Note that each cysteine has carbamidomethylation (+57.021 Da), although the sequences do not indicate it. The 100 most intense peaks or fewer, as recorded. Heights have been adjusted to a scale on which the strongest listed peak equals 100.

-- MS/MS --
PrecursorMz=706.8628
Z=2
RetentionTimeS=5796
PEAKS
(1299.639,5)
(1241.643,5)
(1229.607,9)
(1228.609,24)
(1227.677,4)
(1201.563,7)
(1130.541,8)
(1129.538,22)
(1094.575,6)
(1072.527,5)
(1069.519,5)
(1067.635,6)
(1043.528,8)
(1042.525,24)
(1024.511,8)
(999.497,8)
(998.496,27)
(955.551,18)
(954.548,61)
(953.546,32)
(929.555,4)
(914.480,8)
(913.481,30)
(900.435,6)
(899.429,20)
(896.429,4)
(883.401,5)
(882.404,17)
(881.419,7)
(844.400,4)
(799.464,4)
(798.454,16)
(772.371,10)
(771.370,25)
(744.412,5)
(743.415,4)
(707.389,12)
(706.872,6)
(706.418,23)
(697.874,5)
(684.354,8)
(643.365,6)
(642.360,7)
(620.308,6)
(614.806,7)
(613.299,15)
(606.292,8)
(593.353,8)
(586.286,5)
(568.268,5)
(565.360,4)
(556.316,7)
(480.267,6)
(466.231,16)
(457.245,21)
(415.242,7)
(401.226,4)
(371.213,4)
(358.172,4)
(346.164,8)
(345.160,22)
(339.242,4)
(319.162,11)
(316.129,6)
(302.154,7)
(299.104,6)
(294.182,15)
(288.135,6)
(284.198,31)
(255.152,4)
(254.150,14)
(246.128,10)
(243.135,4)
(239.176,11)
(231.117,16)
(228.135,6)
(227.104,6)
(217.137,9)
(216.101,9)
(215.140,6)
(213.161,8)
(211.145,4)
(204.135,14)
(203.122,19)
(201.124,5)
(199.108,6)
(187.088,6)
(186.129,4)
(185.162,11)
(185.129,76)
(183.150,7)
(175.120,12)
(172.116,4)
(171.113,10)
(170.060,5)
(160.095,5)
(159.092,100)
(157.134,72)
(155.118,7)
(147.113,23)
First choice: IAVMVQSAFFDGK
Estimated confidence: 90%
Formula: C65H101N15O18S | Mass error: -4.2 ppm | Matched intensity: 39% | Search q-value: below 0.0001 | Source protein: Poly [ADP-ribose] polymerase (A0A8R1WHG7) | Protein positions: 32-44 | Species: Bombyx mori | Measured neutral mass: 1411.711 Da | Order not shown by the fragments: S7-A8
Peaks accounted for:
y1	147.113
y2	204.135
y3	319.162
y4	466.231
y5	613.299
y7	771.370
y8	899.429
y9	998.496
y10	1129.538
y11	1228.609
y11++	614.806
y12	1299.639
b2	185.129
b3	284.198
b4	415.242
b10	1094.575
y8-H2O	881.419
y8-NH3	882.404
y11-NH3++	606.292
a2	157.134
precursor++	706.872
AVM internal	302.154
AVMV internal	401.226
y7 isotope	772.371
y8-NH3 isotope	883.401
y8 isotope	900.435
y9 isotope	999.497
y10 isotope	1130.541
y11 isotope	1229.607

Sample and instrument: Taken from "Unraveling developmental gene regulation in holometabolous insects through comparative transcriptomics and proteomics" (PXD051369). Biological source: Bombyx mori. Conditions of this sample: material: whole animal; time: pupa, day 3 post-pupation; stage: pupa. The protease used was trypsin. Mass spectrometer Orbitrap Exploris 480, fragmentation HCD.